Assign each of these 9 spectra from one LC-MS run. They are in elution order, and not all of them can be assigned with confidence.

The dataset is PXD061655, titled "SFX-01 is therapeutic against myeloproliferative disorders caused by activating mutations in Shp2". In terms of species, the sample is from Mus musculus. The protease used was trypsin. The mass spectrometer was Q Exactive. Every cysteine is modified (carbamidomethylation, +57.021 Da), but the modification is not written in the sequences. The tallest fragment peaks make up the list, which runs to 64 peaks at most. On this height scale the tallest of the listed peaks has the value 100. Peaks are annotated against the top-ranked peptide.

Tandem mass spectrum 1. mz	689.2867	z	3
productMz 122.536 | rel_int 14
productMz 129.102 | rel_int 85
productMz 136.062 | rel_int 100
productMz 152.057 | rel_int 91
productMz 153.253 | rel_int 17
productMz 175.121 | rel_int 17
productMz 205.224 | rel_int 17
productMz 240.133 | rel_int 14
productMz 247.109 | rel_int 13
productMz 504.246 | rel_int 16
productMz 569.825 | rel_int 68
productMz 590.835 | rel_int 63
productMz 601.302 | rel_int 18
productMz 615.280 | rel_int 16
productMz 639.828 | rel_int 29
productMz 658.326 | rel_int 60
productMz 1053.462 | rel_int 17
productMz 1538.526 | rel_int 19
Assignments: y6 at 658.326; y5 at 601.302; y1 at 175.121; y4 at 504.246; b2 at 240.133
Sequence: (pyro)-QKIDDRDS(ph)EEEGPSNQR (90%)
Modifications: cyclisation to pyroglutamate on the N-terminus and phosphorylation on S8; Matched intensity: 18%; Protein's organism: Mus musculus; Precursor neutral mass: 2064.838 Da

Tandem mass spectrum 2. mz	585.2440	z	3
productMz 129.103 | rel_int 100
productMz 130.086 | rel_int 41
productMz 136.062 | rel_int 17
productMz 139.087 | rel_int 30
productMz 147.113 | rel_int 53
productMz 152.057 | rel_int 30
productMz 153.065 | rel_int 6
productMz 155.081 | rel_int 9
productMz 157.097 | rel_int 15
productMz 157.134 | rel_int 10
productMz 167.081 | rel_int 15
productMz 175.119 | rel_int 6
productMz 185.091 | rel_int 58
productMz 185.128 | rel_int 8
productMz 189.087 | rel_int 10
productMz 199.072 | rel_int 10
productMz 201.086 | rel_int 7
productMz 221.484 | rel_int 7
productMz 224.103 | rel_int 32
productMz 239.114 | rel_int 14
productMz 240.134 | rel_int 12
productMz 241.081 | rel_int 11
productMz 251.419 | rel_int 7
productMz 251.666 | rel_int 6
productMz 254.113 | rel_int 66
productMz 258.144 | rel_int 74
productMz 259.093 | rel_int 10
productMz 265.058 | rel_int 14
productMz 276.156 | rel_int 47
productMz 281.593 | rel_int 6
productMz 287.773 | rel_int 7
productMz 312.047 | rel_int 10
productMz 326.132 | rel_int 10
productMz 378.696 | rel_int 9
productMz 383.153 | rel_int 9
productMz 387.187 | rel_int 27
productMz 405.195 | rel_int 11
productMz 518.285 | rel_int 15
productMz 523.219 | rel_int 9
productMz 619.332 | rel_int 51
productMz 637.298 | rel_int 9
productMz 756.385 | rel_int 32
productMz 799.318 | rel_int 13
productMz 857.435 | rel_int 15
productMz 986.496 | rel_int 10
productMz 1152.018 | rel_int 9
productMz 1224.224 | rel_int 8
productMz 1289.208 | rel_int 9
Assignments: y1-H2O at 129.103; y2-H2O at 258.144; b3-H3PO4 at 254.113; internal-PS at 185.091; y1 at 147.113; y5 at 619.332; y2 at 276.156; y1-NH3 at 130.086; y6 at 756.385; y3-H2O at 387.187; b2-H3PO4 at 167.081; y7 at 857.435; y4 at 518.285; internal-PS-CO at 157.097; internal-TH at 239.114; b2 at 265.058; b8-H3PO4 at 799.318; y3 at 405.195; internal-EE-H2O at 241.081; internal-EE at 259.093; y8 at 986.496; y11++ at 637.298; y6++ at 378.696; b4-H3PO4 at 383.153; internal-AE at 201.086
Sequence: S(ph)PSESAEETHTLEEK (95%)
Modifications: phosphorylation on S1; Matched intensity: 73%; Protein's organism: Mus musculus; Precursor neutral mass: 1752.710 Da

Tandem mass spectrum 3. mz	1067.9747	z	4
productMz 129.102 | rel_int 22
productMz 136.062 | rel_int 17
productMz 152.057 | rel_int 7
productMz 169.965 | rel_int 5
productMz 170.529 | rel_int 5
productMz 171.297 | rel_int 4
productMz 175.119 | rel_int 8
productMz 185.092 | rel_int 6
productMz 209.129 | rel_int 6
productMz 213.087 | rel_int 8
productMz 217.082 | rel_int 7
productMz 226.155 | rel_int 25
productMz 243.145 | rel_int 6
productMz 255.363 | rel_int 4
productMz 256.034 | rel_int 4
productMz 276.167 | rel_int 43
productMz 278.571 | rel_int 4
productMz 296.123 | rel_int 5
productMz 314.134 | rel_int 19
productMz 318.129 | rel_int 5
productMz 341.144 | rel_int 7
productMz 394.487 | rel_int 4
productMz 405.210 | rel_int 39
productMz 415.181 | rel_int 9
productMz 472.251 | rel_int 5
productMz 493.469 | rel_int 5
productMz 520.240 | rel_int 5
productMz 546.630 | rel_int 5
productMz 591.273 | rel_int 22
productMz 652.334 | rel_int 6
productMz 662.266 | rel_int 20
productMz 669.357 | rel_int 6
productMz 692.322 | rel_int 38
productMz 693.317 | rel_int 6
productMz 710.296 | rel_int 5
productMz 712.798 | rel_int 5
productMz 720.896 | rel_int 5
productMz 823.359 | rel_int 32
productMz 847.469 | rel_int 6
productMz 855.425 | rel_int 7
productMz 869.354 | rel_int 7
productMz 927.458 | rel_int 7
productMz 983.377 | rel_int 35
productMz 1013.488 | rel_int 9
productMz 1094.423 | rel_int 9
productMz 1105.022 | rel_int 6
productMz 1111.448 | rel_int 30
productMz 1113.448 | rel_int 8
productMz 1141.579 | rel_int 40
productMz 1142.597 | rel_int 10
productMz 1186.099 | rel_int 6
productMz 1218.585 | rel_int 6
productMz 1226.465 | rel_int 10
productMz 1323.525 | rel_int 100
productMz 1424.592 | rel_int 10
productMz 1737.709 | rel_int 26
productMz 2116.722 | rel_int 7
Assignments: y11 at 1323.525; y2 at 276.167; b11 at 1141.579; y3 at 405.210; y6 at 692.322; y8 at 983.377; y7 at 823.359; y9 at 1111.448; y15 at 1737.709; b2 at 226.155; y5 at 591.273; y11++ at 662.266; internal-PSE at 314.134; y12 at 1424.592; y10 at 1226.465; b10 at 1013.488; internal-PSET at 415.181; y9-NH3 at 1094.423; internal-PD at 213.087; y1 at 175.119; internal-PDQ at 341.144; y15++ at 869.354; b8 at 855.425; internal-SE at 217.082; b6-NH3 at 652.334; b6 at 669.357; internal-PS at 185.092; b2-NH3 at 209.129; internal-NK at 243.145; y12++ at 712.798; internal-PSE-H2O at 296.123; y4 at 520.240; internal-SET at 318.129
Sequence: KPSELNGEASKS(ph)QEM(ox)VHLVNKEPSETPDQCMTADETR (85%); or KPSELNGEAS(ph)KSQEM(ox)VHLVNKEPSETPDQCMTADETR (10%)
Modifications: phosphorylation on S12 and oxidation on M15; Matched intensity: 79%; Protein's organism: Mus musculus; Precursor neutral mass: 4267.870 Da

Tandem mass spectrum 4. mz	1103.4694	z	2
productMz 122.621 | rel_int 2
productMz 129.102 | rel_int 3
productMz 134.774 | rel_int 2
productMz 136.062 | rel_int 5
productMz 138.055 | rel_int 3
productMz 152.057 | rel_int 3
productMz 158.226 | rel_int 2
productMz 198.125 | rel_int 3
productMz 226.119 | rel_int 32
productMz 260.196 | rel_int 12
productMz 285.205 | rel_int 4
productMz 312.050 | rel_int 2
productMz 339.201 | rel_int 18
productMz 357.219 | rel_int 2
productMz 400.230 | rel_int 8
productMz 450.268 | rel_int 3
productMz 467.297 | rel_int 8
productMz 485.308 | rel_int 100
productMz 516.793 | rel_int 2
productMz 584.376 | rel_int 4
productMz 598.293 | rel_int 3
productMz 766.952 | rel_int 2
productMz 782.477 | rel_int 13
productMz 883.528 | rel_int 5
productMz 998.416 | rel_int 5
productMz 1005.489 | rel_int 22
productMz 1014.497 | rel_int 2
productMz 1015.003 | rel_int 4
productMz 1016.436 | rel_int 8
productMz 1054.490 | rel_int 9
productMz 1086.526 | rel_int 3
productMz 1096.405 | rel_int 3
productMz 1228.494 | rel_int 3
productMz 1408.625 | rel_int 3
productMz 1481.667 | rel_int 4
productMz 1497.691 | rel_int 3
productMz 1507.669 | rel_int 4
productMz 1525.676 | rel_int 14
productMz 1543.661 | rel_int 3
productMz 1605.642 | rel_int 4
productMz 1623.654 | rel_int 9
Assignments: y4 at 485.308; internal-PQ at 226.119; internal-PQL at 339.201; y7 at 782.477; y2 at 260.196; b14-H3PO4 at 1623.654; precursor-H3PO4++ at 1054.490; y4-H2O at 467.297; b3 at 400.230; y8 at 883.528; y5 at 584.376; b2 at 285.205; y1-H2O at 129.102; b5-H3PO4 at 598.293; internal-PQ-CO at 198.125
Sequence: KRDS(ph)ESES(ph)DETPTVPQLK (35%); or KRDS(ph)ES(ph)ESDETPTVPQLK (20%); or KRDSES(ph)ES(ph)DETPTVPQLK (15%); or KRDS(ph)ESESDET(ph)PTVPQLK (15%)
Protein's organism: Mus musculus; Precursor neutral mass: 2204.924 Da

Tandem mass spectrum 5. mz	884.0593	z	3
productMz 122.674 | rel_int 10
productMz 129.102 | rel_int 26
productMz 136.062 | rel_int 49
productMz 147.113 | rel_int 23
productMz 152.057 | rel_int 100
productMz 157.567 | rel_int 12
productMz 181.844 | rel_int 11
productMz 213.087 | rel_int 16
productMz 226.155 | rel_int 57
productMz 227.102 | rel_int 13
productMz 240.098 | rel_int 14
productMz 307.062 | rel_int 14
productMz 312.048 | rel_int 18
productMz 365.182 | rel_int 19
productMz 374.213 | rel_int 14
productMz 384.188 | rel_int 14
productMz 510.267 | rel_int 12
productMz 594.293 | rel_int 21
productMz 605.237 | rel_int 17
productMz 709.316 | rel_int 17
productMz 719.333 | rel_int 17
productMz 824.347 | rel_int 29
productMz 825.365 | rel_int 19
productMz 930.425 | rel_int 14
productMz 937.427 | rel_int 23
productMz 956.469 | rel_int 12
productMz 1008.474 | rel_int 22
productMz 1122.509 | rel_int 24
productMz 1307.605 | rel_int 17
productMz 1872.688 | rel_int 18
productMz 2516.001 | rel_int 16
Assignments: y8 at 824.347; y1-H2O at 129.102; y11 at 1122.509; y9 at 937.427; y1 at 147.113; y10 at 1008.474; y6 at 594.293; y3 at 365.182; y13 at 1307.605; y7 at 709.316; internal-PKS(ph)PD at 605.237; internal-PTGQ at 384.188
Sequence: LTNPKS(ph)PDPDPTGQNALDDSAASMK (80%); or LT(ph)NPKSPDPDPTGQNALDDSAASMK (10%)
Protein's organism: Mus musculus; Precursor neutral mass: 2649.156 Da

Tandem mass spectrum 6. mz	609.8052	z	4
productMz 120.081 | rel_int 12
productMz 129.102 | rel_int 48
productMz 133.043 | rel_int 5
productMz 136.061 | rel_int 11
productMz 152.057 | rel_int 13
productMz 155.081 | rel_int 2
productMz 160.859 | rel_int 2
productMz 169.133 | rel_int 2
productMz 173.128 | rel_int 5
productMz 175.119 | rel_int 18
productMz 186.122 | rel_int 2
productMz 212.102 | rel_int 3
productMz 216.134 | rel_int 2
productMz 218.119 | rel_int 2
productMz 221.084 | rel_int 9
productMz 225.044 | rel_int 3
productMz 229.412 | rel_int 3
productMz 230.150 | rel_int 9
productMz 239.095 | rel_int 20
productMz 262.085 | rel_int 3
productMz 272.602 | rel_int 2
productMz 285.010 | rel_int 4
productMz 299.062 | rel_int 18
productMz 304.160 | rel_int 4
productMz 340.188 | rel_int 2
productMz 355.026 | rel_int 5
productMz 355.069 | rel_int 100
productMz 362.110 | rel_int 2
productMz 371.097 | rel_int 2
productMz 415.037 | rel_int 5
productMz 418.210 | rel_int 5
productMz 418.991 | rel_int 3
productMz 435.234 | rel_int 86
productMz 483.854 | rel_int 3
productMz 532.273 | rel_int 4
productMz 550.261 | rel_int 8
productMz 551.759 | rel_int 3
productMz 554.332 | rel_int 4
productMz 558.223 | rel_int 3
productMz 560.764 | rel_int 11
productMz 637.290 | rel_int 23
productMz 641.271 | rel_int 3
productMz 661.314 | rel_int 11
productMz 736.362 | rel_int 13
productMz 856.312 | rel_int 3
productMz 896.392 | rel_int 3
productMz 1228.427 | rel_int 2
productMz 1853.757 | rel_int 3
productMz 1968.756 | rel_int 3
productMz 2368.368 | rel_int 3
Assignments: y3 at 435.234; y5 at 637.290; y1 at 175.119; y6 at 736.362; y4 at 550.261; a2 at 173.128; C(cam) immonium at 133.043; y3-NH3 at 418.210; internal-PNLTK at 554.332; y7 at 896.392; internal-PPS(ph) at 362.110; y3++ at 218.119
Sequence: VTKPNLTKPPS(ph)PVTCVSDPYR (75%); or VTKPNLT(ph)KPPSPVTCVSDPYR (5%); or VTKPNLTKPPSPVT(ph)CVSDPYR (5%)
Protein's organism: Mus musculus; Precursor neutral mass: 2435.192 Da

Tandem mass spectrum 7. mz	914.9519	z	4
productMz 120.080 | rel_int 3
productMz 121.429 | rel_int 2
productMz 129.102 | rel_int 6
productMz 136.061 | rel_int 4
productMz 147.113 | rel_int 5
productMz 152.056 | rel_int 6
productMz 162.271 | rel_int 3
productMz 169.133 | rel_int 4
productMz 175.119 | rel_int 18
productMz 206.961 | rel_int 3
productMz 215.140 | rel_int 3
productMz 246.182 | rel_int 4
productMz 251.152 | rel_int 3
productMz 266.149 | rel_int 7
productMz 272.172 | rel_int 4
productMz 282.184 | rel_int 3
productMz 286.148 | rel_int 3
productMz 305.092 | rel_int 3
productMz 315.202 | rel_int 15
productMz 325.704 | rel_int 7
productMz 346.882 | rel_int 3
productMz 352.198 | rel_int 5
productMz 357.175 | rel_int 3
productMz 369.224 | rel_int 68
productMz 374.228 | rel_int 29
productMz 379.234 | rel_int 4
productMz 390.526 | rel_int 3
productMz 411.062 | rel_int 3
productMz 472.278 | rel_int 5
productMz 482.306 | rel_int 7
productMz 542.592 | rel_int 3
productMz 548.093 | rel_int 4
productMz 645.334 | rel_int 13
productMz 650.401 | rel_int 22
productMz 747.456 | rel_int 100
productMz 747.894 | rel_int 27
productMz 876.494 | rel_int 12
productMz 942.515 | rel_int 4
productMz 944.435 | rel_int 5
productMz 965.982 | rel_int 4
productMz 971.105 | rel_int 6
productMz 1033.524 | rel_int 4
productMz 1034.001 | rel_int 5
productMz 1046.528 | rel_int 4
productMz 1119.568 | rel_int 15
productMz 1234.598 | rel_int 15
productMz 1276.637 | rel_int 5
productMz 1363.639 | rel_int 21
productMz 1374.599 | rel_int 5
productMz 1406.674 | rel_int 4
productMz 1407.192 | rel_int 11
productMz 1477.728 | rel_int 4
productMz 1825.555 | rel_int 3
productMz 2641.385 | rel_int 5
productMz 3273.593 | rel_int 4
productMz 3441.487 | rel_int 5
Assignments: y7 at 747.456; y3 at 369.224; y7++ at 374.228; y6 at 650.401; y12 at 1363.639; y1 at 175.119; y11 at 1234.598; y10 at 1119.568; b5 at 645.334; y8 at 876.494; y6++ at 325.704; internal-PPA at 266.149; y4 at 482.306; y3-NH3 at 352.198; y18++ at 1033.524; b8 at 942.515; b24-H3PO4++ at 1406.674; y2 at 272.172; internal-PPAL at 379.234; b2 at 286.148; internal-HL at 251.152
Sequence: REYPVPSLPTRQS(ph)PLQNHLEDNEEPPALPPR (80%); or REYPVPSLPT(ph)RQSPLQNHLEDNEEPPALPPR (5%)
Protein's organism: Mus musculus; Precursor neutral mass: 3655.778 Da

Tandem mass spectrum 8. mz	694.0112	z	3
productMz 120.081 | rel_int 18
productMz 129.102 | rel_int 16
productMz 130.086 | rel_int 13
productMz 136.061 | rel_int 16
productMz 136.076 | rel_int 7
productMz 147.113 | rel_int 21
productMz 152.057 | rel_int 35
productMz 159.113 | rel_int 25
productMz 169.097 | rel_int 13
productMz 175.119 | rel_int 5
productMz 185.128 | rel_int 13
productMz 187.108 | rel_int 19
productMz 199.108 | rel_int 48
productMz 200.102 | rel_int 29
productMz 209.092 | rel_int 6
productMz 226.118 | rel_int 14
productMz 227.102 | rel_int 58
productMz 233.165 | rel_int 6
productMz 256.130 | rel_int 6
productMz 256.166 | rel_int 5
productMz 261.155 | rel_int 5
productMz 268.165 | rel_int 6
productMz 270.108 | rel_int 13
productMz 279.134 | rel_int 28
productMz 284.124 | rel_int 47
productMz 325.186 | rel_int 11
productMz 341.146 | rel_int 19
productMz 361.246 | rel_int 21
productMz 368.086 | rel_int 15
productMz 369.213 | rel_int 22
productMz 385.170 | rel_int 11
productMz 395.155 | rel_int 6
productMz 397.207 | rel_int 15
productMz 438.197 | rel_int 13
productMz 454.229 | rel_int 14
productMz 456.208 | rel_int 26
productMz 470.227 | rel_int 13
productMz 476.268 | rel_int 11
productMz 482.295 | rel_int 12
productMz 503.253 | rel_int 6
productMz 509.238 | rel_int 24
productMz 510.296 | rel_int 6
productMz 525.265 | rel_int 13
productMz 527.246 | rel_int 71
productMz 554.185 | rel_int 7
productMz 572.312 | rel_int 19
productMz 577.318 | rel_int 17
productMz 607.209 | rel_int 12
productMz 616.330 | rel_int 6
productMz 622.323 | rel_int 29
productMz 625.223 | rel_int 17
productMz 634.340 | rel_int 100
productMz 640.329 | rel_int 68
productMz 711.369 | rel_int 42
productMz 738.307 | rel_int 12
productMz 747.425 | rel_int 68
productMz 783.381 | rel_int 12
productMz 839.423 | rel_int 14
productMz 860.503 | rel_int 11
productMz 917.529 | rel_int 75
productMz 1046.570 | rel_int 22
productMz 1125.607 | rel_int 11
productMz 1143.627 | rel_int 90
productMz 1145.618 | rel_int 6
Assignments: y6 at 634.340; y11 at 1143.627; y9 at 917.529; b6-H3PO4 at 527.246; y7 at 747.425; b7-H3PO4 at 640.329; internal-PE at 227.102; internal-PE-CO at 199.108; internal-PEG at 284.124; b8-H3PO4 at 711.369; internal-AQ at 200.102; b5-H3PO4 at 456.208; a2 at 159.113; y10 at 1046.570; y3 at 361.246; y1 at 147.113; b2 at 187.108; y11++ at 572.312; b6 at 625.223; y5 at 577.318; y1-H2O at 129.102; internal-PEGL at 397.207; internal-S(ph)EA at 368.086; internal-QP at 226.118; b9-H3PO4 at 839.423; internal-AL at 185.128; y1-NH3 at 130.086; b2-H2O at 169.097; b6-H2O at 607.209; b7 at 738.307; y11-H2O at 1125.607; y4 at 476.268; y8 at 860.503; b4-H3PO4 at 385.170; b5 at 554.185; y6-H2O at 616.330; b3-H3PO4 at 256.130; internal-PE-H2O at 209.092; internal-AAL at 256.166
Sequence: SVS(ph)EAALAQPEGLLGTDTLK (75%); or S(ph)VSEAALAQPEGLLGTDTLK (20%)
Protein's organism: Mus musculus; Precursor neutral mass: 2079.012 Da

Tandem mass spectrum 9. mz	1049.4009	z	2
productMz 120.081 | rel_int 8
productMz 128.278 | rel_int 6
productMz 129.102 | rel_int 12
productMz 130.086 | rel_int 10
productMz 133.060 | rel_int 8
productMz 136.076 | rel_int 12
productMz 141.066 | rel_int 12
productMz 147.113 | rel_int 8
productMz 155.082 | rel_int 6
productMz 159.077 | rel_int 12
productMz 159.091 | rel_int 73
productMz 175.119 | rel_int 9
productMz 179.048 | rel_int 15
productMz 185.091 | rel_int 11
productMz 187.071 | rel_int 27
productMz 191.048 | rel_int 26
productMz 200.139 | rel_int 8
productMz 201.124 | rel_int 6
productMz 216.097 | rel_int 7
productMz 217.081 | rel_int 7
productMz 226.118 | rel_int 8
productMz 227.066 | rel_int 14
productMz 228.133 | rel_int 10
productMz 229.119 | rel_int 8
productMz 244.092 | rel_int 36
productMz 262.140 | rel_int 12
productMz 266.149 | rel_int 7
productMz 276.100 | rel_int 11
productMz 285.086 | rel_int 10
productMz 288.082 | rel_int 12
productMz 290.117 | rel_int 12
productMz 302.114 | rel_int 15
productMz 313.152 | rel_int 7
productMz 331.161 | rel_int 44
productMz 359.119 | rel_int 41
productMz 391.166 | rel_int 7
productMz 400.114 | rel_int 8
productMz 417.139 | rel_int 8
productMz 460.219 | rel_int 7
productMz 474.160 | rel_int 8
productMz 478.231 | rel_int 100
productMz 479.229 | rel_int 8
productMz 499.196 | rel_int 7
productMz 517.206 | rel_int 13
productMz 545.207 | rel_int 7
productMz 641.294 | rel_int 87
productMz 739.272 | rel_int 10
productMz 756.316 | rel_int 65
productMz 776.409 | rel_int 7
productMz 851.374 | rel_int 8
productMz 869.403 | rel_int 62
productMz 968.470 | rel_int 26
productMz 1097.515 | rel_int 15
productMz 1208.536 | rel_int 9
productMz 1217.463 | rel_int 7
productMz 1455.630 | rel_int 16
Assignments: y4-H3PO4 at 478.231; y5-H3PO4 at 641.294; W immonium at 159.091; y6-H3PO4 at 756.316; y7-H3PO4 at 869.403; y3-H3PO4 at 331.161; b4 at 359.119; b3 at 244.092; b2 at 187.071; y8-H3PO4 at 968.470; y12-H3PO4 at 1455.630; y9-H3PO4 at 1097.515; internal-DW at 302.114; internal-DGD at 288.082; Y immonium at 136.076; a2 at 159.077; y2 at 262.140; y1-H2O at 129.102; y5 at 739.272; y1-NH3 at 130.086; internal-DGDW at 474.160; internal-EV at 229.119; y1 at 147.113; F immonium at 120.081; internal-DWD at 417.139; a3 at 216.097; internal-EV-CO at 201.124
Sequence: ADGDWDDQEVLDYFS(ph)DK (99%)
Modifications: phosphorylation on S15; Matched intensity: 73%; Protein's organism: Mus musculus; Precursor neutral mass: 2096.787 Da